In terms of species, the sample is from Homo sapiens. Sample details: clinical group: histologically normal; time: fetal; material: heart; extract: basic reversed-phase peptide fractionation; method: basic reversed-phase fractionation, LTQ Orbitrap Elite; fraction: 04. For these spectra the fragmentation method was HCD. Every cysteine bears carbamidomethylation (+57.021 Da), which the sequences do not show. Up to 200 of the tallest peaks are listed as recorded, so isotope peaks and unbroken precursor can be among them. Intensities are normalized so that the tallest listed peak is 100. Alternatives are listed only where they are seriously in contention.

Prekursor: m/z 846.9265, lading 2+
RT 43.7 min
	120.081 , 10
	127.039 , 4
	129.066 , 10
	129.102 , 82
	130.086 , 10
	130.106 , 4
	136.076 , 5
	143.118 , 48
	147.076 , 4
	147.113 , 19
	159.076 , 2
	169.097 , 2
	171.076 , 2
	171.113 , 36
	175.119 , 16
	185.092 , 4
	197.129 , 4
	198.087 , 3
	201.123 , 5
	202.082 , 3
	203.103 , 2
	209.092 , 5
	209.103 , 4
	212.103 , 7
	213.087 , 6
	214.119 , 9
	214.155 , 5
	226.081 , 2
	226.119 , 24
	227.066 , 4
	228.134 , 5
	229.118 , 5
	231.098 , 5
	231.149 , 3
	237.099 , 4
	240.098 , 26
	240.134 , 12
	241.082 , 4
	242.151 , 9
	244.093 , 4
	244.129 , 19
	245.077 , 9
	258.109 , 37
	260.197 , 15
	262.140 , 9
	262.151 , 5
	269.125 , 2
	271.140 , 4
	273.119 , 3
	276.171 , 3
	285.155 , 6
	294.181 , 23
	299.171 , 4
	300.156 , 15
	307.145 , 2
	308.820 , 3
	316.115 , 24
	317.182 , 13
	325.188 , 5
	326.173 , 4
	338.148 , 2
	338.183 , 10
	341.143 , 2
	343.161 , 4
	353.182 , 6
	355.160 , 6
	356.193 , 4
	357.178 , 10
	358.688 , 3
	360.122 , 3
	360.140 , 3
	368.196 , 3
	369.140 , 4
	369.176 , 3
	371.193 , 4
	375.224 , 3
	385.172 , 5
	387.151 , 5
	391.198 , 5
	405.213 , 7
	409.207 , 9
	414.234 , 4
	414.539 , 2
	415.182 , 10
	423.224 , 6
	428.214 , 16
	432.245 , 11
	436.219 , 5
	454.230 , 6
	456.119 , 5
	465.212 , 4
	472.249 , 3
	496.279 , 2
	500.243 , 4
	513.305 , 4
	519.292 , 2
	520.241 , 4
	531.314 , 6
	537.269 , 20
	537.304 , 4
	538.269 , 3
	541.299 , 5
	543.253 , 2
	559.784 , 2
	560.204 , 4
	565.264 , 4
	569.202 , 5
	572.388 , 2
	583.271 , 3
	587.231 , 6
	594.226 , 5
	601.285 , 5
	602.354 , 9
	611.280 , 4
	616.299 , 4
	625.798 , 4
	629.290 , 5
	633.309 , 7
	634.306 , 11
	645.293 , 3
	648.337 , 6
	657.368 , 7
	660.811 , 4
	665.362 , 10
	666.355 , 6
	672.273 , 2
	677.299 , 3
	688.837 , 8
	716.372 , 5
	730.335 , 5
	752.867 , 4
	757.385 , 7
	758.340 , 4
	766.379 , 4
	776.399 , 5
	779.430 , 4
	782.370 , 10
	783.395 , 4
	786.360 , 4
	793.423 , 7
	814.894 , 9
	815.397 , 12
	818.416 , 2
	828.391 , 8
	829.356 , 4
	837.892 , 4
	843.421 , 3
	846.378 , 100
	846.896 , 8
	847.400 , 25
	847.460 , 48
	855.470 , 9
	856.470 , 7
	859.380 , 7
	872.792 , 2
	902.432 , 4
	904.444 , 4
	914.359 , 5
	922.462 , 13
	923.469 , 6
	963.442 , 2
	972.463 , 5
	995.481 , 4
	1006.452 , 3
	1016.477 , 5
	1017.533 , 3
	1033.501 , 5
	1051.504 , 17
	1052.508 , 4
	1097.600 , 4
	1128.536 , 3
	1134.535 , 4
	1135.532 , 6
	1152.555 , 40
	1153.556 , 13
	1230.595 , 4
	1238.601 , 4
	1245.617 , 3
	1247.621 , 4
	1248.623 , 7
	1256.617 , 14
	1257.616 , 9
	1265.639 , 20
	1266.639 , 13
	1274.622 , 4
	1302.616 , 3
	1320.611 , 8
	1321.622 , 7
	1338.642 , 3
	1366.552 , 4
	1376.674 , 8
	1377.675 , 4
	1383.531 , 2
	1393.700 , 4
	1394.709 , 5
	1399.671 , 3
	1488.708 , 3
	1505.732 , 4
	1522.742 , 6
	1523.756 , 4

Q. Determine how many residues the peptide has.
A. Residue count: 14.

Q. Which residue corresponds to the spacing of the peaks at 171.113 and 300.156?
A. The residue matching the gap of 129.043 is glutamate (E), residue mass 129.043.

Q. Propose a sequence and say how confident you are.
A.
* AVEQLTEEQKNEFK [99%]

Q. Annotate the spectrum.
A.
imm(F) 120.081
y1-H2O+ 129.102
y1-NH3+ 130.086
y1-H2O+ M+1 130.106
a2+ 143.118
y1+ 147.113
b2+ 171.113
y2-H2O+ 276.171
y2+ 294.181
b3+ 300.156
internal EQL-H2O 353.182
internal VEQ 357.178
internal TEE 360.140
internal EEQ-H2O 369.140
internal EQL 371.193
internal EEQ 387.151
y3-H2O+ 405.213
y3+ 423.224
b4+ 428.214
a5+ 513.305
y4-NH3+ 520.241
y4+ 537.269
y4+ M+1 538.269
b5+ 541.299
y5-NH3+ 648.337
y5+ 665.362
y11-NH3++ 688.837
y12-H2O++ 752.867
y6-NH3+ 776.399
y6+ 793.423
y7+ 922.462
y7+ M+1 923.469
y8-H2O+ 1033.501
y8+ 1051.504
y8+ M+1 1052.508
y9-H2O+ 1134.535
y9-NH3+ 1135.532
y9+ 1152.555
y9+ M+1 1153.556
y10-H2O+ 1247.621
y10-NH3+ 1248.623
y10+ 1265.639
y10+ M+1 1266.639
y11-NH3+ 1376.674
y11-NH3+ M+1 1377.675
y11+ 1393.700
y11+ M+1 1394.709
b12+ 1399.671
y12+ 1522.742
y12+ M+1 1523.756

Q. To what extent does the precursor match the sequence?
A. Theory gives m/z 846.9256; the error is then +1.1 ppm.

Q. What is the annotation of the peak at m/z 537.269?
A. m/z 537.269 is due to y4+, that is, the last 4 residues (NEFK), charge 1+.

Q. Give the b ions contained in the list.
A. b2, b3, b4, b5 and b12.